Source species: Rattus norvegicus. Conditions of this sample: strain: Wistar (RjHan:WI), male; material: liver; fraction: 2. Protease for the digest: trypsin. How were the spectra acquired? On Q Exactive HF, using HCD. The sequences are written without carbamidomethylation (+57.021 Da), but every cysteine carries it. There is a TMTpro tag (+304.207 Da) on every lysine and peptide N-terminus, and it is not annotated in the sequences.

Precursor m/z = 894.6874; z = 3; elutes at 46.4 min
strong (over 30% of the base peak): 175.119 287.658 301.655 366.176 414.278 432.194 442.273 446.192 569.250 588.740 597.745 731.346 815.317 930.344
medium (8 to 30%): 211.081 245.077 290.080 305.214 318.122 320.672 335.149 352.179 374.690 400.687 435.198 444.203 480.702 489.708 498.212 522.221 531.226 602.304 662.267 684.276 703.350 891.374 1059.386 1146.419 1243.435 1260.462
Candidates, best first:
- HCECSTDEVNSEDMDAYCR, probability 0.99
PTMs: only the fixed ones | Calculated monoisotopic mass: 2681.0423 Da | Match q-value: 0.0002 | Protein match: Integrin beta-1 (Itgb1, P49134) | Protein positions: 500-518 | Precursor neutral mass: 2681.040 Da
What each peak is: 175.119 = y1, 335.149 = y2, 498.212 = y3, 569.250 = y4, 684.276 = y5, 815.317 = y6, 930.344 = y7, 1059.386 = y8, 1146.419 = y9, 1260.462 = y10, 442.273 = b1, 602.304 = b2, 301.655 = b2^2, 731.346 = b3, 366.176 = b3^2, 891.374 = b4, 446.192 = b4^2, 489.708 = b5^2, 597.745 = b7^2, 662.267 = b8^2, 318.122 = y2-NH3, 1243.435 = y10-NH3, 480.702 = b5-H2O^2, 531.226 = b6-H2O^2, 588.740 = b7-H2O^2, 414.278 = a1, 703.350 = a3, 245.077 = int(DE), 290.080 = int(CE), 305.214 = tag ion